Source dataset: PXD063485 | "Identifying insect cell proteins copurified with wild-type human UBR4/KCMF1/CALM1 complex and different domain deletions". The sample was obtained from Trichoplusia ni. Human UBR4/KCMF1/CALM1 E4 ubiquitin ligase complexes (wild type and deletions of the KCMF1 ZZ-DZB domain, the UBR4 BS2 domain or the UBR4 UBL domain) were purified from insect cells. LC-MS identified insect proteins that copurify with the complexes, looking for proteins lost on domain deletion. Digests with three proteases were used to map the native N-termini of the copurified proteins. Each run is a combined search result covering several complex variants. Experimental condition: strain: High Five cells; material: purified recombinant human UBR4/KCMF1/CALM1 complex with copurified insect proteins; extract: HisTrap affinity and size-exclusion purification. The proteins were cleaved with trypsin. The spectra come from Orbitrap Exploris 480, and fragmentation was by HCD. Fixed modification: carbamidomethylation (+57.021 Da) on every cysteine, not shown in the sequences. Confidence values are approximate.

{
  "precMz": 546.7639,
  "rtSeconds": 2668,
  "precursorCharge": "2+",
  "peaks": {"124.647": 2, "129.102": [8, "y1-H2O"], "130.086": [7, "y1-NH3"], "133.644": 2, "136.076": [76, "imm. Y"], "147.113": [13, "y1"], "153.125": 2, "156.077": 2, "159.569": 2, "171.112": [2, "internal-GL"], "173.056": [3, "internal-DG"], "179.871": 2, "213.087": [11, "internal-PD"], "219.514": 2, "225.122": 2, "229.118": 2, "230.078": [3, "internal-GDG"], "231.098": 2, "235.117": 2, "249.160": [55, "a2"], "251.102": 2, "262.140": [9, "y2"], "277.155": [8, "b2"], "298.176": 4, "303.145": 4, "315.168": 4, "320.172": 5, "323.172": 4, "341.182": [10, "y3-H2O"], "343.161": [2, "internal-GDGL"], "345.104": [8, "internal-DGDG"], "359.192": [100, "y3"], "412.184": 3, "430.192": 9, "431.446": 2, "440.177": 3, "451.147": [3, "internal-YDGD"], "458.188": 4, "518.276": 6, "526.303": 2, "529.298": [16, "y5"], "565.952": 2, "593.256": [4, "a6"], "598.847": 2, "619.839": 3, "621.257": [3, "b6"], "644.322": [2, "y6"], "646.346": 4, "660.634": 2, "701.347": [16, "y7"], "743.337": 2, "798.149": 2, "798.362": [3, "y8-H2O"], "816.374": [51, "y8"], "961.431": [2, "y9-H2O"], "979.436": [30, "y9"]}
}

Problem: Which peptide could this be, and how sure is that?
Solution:
#1 IYDGDGLPDK	high, 99%